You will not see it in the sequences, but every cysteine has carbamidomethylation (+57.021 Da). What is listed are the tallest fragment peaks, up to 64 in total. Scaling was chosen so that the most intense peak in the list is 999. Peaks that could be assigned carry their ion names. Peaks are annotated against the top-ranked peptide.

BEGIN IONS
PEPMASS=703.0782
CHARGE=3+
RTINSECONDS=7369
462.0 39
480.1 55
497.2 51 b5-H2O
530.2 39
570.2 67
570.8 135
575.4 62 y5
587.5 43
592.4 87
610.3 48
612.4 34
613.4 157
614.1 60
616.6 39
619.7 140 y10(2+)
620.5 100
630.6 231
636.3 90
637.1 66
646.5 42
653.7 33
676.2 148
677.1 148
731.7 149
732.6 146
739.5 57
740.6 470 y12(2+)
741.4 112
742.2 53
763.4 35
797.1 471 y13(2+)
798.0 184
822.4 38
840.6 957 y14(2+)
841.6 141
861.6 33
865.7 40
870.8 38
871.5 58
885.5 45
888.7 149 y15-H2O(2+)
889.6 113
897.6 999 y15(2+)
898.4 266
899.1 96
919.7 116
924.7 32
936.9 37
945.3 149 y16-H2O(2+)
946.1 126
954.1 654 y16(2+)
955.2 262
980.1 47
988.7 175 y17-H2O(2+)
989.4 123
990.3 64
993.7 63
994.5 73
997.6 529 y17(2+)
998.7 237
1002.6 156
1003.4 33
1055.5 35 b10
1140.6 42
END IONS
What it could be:
1. LSLNSLQLVSEWR[Label:13C(6)]PVVEK[Label:2H(4)] 0.99
Monoisotopic mass: 2106.2082 Da
Intensity explained: 51%
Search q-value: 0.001
Protein match: tRNA (32-2'-O)-methyltransferase regulator THADA (THADA, Q6YHU6)
Protein's organism: Homo sapiens
Precursor neutral mass: 2106.213 Da

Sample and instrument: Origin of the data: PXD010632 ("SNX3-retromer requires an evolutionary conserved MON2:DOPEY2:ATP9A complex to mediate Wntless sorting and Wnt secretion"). Taxon: Homo sapiens. The study identifies interaction partners of the retromer-associated sorting nexin SNX3 in human cells to understand how SNX3-retromer sorts the Wnt chaperone Wntless. GFP, GFP-SNX3 and GFP-SNX12 expressing RPE-1 cells were SILAC-labelled, immunoisolated with GFP traps, pooled and analysed together in one multiplexed LC-MS/MS dataset. Recorded for this sample: strain: RPE-1; material: cell lysate; extract: GFP nanotrap immunoprecipitation; silac channels: GFP (light), GFP-SNX3 (medium), GFP-SNX12 (heavy). Proteolysis was carried out with trypsin. Setup: LTQ Orbitrap Velos, CID. Fragment m/z values are accurate only to about 0.5.